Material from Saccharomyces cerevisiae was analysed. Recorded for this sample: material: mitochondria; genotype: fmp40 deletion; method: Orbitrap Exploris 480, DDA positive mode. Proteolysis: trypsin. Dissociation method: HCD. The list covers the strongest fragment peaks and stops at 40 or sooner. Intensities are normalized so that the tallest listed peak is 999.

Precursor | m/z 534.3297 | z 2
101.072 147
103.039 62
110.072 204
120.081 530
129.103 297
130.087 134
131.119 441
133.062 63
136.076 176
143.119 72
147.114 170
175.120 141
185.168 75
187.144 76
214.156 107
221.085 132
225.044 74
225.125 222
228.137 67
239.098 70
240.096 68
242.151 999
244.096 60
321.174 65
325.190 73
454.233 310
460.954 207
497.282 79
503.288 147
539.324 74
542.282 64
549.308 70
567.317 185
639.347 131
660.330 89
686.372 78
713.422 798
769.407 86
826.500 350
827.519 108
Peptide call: LQIPLNEIK 98%
Mods: none; Error: +5.8 ppm; Bonds covered: 4 of 8; Protein match: Membrane-anchored lipid-binding protein LAM6 (LAM6, Q08001); Position in protein: 217-225; Protein's organism: Saccharomyces cerevisiae; Residues whose order the peaks leave open: L1-Q2, P4-L5, N6-I8
Fragment matches: 242.151: b(2) | 713.422: y(6) | 826.500: y(7) | 454.233: int PLNE | 129.103: y(1)-H2O | 225.125: b(2)-NH3 | 567.317: int PLNEI | 147.114: y(1) | 101.072: imm Q | 503.288: y(4) | 130.087: y(1)-NH3 | 214.156: a(2) | 325.190: int PLN | 228.137: int LN | 244.096: int NE